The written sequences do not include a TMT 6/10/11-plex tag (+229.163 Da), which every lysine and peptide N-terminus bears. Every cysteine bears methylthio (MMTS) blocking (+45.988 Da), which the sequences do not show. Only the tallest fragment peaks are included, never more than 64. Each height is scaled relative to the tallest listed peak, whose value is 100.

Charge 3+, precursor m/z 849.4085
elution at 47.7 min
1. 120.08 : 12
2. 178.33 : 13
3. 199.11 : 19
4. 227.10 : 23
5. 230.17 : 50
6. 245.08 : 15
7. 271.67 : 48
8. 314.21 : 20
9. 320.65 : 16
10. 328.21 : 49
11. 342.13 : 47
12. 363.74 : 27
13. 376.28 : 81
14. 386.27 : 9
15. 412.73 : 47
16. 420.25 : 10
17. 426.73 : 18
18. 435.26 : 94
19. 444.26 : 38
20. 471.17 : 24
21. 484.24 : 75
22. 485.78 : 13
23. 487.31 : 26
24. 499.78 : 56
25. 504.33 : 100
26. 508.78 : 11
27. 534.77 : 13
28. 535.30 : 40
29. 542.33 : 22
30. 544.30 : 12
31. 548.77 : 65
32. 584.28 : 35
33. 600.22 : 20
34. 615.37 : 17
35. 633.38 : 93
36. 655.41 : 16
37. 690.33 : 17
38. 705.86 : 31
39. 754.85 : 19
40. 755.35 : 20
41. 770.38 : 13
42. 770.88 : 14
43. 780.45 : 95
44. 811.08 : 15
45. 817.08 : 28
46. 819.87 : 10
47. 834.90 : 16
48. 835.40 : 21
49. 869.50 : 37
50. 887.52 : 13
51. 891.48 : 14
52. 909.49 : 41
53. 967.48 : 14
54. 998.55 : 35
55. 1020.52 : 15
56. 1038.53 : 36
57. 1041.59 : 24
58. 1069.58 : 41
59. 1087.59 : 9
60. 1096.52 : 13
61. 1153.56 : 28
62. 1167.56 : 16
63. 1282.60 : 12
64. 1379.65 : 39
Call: RSS(ph)LVDEAPEDEEFEQK [65%]; or RS(ph)SLVDEAPEDEEFEQK [30%]
Source protein: Pericentriolar material 1 protein (Pcm1, Q9R0L6); Residues: 643-659; Organism: Mus musculus
Interpreted peaks (first sequence): 120.08 F immonium, 199.11 int PE-CO, 227.10 int PE, 230.17 cleaved tag, 245.08 int DE, 271.67 b3-H3PO4++, 320.65 b3++, 328.21 b4-H3PO4++, 342.13 int PED, 376.28 y1+, 386.27 b1+, 426.73 b5++, 435.26 b6-H3PO4++, 471.17 int PEDE, 484.24 b6++, 487.31 y2-NH3+, 499.78 b7-H3PO4++, 504.33 y2+, 535.30 b8-H3PO4++, 542.33 b3-H3PO4+, 548.77 b7++, 584.28 b8++, 600.22 int PEDEE, 615.37 y3-H2O+, 633.38 y3+, 655.41 b4-H3PO4+, 690.33 y9++, 705.86 b11-H3PO4++, 754.85 b11++, 755.35 b11++ iso1, 770.38 b12-H3PO4++, 770.88 b12-H3PO4++ iso1, 780.45 y4+, 834.90 b13-H3PO4++, 835.40 b13-H3PO4++ iso1, 869.50 b6-H3PO4+, 891.48 y5-H2O+, 909.49 y5+, 967.48 b6+, 998.55 b7-H3PO4+, 1020.52 y6-H2O+, 1038.53 y6+, 1069.58 b8-H3PO4+, 1096.52 b7+, 1153.56 y7+, 1167.56 b8+, 1282.60 y8+, 1379.65 y9+

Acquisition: This one is from Mus musculus. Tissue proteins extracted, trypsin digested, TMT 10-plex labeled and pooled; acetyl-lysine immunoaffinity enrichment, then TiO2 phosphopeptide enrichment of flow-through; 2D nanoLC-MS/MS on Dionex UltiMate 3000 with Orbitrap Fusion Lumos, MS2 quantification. Sample conditions: strain: C57BL/6J; material: quadriceps muscle; extract: TiO2 phosphopeptide enrichment (acetyl-lysine flow-through); sex: male; mixed groups: young, aged, aged + Corylin, pooled reference. Digestion protease: trypsin. The mass spectrometer used for acquisition was Orbitrap Fusion Lumos.